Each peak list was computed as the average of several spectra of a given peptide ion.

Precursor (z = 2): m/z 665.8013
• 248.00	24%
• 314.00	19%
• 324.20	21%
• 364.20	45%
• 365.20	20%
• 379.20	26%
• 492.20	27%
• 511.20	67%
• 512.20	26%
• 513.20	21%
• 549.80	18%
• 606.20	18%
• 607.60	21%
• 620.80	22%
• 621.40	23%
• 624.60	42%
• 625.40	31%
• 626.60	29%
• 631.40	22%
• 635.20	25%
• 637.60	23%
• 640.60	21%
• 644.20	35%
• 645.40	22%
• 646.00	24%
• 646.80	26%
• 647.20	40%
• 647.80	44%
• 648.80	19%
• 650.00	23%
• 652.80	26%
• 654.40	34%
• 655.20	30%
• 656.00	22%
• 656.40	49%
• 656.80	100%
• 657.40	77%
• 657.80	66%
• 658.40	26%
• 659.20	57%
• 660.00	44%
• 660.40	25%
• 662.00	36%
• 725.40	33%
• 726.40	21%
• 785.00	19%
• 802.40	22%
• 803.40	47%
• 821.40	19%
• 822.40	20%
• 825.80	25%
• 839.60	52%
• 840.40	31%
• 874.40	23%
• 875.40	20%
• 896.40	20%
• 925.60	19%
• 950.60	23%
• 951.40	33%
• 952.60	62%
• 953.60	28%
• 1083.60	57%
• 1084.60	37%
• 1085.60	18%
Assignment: SC(+57.02)MLNTLFC(+57.02)GK
Est. probability: 99%
Other contenders: nothing close
Modified residues: carbamidomethylation on C2 and carbamidomethylation on C9 | Formula: C55H91N15O17S3 | Calculated monoisotopic mass: 1329.5880 Da | Backbone bonds with an ion: 6 of 10 | Residues whose order the peaks leave open: S1-C2, T6-L7, C9-K11
Fragment assignments:
y3: 364.20
y4: 511.20
y6: 725.40
y7: 839.60
y8: 952.60
y9: 1083.60
b2: 248.00
b3: 379.20
b4: 492.20
b5: 606.20
y7-NH3: 822.40
b7-H2O: 802.40
parent-H2O 2+: 656.80
y4 13C: 512.20
y7 13C: 840.40
y8 13C: 953.60
y9 13C: 1084.60

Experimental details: The sample was taken from Danio rerio. Fragmentation by CID. The fragment scans are low resolution (about ±0.5 m/z).